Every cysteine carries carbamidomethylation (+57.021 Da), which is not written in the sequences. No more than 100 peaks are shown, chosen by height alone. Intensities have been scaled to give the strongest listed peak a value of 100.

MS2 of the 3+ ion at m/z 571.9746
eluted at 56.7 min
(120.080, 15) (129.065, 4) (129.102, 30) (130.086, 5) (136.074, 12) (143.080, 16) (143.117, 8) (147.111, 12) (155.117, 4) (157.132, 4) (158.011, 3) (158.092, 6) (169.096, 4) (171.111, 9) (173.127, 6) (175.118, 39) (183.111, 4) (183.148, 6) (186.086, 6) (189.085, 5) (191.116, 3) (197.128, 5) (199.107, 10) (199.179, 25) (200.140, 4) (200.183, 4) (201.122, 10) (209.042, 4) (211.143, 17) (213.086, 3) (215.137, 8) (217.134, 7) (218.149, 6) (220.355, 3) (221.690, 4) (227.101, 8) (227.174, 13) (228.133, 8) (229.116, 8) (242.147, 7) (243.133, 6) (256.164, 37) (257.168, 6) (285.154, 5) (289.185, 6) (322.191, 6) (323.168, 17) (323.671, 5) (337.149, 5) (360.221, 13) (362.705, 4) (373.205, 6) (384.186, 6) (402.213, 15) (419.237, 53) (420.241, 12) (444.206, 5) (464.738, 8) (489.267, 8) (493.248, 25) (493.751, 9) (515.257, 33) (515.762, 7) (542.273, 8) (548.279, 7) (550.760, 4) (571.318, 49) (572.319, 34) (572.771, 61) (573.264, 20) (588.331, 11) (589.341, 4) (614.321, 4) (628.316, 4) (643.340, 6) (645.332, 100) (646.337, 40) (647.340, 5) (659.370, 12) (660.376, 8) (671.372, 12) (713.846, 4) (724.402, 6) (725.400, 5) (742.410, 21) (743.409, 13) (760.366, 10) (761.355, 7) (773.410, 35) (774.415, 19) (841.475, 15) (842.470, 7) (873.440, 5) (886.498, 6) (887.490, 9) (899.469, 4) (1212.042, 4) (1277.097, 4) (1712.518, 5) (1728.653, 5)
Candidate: VKAGDTVAVIDPEPFR (confident)
PTMs: none; Chemical formula: C77H124N20O24; Precursor mass error: -4.5 ppm; Source protein: Putative Efflux transporter, RND family, MFP subunit, Macrolide-specific efflux protein (macA, A0A0K2G941); Residues: 80-95; Observed mass: 1712.902 Da; Order not shown by the fragments: V1-V7
Assignments: 645.332 is y5, 419.237 is y3, 646.337 is y5 isotope, 175.118 is y1, 742.410 is b8, 211.143 is b2-NH3, 323.168 is y5 2+, 402.213 is y3-NH3, 841.475 is b9, 120.080 is F immonium, 743.409 is b8 isotope, 671.372 is b7, 420.241 is y3 isotope, 760.366 is y6, 548.279 is y4, 724.402 is b8-H2O, 158.092 is y1-NH3, 322.191 is y2, 647.340 is y5 2nd isotope, 323.671 is y5 2+ isotope, 873.440 is y7, 725.400 is b8-H2O isotope, 362.705 is b8-H2O 2+
Likely co-fragmented peptide: AALINAVEAAAK (2+, m/z 571.33): 143.080 is b2, 147.111 is y1, 218.149 is y2, 256.164 is b3, 289.185 is y3, 360.221 is y4, 489.267 is y5, 588.331 is y6, 659.370 is y7, 773.410 is y8, 886.498 is y9

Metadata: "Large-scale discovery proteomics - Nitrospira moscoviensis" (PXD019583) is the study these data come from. Sample organism: Nitrospira moscoviensis. The sample: run type: fraction series; strain: M-1; genome: NZ_CP011801.1; material: cells; medium: NOB mineral salts medium with nitrite; setting: membrane bioreactor, steady state; extract: soluble protein fraction, high pH reversed-phase fractionated; fraction: high pH fraction 4. The protease here was trypsin. MS used: Q Exactive.